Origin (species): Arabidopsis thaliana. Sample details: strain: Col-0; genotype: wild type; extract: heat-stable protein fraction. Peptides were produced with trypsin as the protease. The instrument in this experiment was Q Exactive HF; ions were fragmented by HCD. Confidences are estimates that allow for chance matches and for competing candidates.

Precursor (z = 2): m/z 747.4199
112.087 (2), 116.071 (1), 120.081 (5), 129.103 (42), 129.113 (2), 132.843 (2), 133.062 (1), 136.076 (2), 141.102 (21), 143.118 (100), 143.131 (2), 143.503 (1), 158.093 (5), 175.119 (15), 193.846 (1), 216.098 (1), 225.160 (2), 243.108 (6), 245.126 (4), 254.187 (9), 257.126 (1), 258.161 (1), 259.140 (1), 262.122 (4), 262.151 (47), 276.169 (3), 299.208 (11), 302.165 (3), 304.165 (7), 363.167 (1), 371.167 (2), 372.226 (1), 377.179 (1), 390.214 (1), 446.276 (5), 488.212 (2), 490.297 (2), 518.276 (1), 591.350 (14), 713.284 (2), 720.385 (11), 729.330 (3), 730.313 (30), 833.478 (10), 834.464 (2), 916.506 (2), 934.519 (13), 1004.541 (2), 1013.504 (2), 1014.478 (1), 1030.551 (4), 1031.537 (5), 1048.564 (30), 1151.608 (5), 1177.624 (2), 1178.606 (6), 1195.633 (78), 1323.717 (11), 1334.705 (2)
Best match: [Carbamidomethyl]-IKFNTLETTLTR (highly likely)
Chemical formula: C66H112N18O21; Intensity explained: 62%; Bond coverage: 10 of 11; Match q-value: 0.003; Neutral mass: 1492.825 Da
Fragment annotation: 112.087 (R-NH3 immonium), 120.081 (F immonium), 129.113 (R immonium), 143.118 (a1), 158.093 (y1-NH3), 175.119 (y1), 216.098 (internal NT), 258.161 (y2-H2O), 259.140 (y2-NH3), 276.169 (y2), 299.208 (b2), 363.167 (internal FNT), 372.226 (y3-NH3), 390.214 (internal KFN), 446.276 (b3), 490.297 (y4), 591.350 (y5), 720.385 (y6), 833.478 (y7), 916.506 (y8-H2O), 934.519 (y8), 1004.541 (b8), 1030.551 (y9-H2O), 1031.537 (y9-NH3), 1048.564 (y9), 1177.624 (y10-H2O), 1178.606 (y10-NH3), 1195.633 (y10), 1323.717 (y11)